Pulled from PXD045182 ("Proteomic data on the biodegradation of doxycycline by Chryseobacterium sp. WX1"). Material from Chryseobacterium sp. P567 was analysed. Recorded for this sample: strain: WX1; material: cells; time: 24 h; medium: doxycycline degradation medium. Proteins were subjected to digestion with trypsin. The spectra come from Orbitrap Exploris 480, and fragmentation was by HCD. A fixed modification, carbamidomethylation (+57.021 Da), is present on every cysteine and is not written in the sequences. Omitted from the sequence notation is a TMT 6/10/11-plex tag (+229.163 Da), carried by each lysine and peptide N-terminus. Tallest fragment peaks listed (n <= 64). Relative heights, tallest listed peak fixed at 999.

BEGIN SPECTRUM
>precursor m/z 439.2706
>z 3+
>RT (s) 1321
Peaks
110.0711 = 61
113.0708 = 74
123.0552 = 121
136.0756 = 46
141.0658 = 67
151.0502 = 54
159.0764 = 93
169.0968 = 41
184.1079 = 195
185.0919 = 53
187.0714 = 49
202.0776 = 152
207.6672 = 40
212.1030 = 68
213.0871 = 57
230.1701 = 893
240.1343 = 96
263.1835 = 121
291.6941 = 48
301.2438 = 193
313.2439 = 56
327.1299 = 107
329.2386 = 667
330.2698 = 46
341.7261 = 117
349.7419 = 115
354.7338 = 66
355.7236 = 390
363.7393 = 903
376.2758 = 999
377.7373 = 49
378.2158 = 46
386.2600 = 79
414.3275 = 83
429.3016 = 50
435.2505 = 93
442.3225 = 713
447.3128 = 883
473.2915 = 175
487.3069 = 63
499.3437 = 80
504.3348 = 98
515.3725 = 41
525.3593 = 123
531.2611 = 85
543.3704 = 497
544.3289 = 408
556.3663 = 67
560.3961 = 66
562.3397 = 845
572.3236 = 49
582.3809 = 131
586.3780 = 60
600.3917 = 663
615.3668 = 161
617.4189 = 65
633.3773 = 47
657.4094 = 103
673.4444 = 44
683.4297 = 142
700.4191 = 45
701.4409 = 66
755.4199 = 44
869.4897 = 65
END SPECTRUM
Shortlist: not identified
Neutral mass: 1314.790 Da